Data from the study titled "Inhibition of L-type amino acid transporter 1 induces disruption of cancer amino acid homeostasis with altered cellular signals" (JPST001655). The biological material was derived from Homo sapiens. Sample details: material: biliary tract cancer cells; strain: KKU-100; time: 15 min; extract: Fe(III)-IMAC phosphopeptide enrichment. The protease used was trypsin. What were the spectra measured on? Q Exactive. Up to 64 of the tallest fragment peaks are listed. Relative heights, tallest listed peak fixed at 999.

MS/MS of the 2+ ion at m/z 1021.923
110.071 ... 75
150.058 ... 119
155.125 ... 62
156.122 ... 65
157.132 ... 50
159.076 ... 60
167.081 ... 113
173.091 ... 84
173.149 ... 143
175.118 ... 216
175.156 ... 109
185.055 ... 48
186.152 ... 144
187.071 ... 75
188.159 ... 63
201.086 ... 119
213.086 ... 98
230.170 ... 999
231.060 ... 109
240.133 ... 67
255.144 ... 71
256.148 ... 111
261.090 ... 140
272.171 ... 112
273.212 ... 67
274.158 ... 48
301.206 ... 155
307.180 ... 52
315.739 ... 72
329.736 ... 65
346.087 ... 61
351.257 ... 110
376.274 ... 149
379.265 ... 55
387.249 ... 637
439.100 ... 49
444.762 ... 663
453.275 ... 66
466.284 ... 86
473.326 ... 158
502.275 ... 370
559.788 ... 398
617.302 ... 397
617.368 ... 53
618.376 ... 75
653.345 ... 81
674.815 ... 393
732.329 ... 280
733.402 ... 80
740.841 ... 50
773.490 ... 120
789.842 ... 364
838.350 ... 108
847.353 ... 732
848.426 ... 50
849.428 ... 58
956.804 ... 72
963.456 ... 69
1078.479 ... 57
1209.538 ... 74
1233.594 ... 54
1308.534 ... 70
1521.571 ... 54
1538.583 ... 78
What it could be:
1. [TMT6plex]-AK[TMT6plex]DDDDDDDDDAEM 0.99
Modified residues: a TMT 6/10/11-plex tag on the N-terminus and a TMT 6/10/11-plex tag on K2; Chemical formula: C74[13C]8H125N17[15N]2O39S; Monoisotopic mass: 2041.8312 Da; Explained intensity: 40%; Cleavages seen: 8 of 13; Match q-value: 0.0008; From protein: UPF0688 protein C1orf174 (C1orf174, Q8IYL3); Position in protein: 230-243; Taxon: Homo sapiens; Observed mass: 2041.831 Da; Stretches of unproven order: K2-D3, A12-E13
Assigned peaks:
150.058	y1
301.206	b1
773.490	b3
1233.594	b7
617.302	b7^2+
674.815	b8^2+
732.329	b9^2+
789.842	b10^2+
847.353	b11^2+
261.090	y2-18
838.350	b11-18^2+
273.212	a1
346.087	int DDD
230.170	tag ion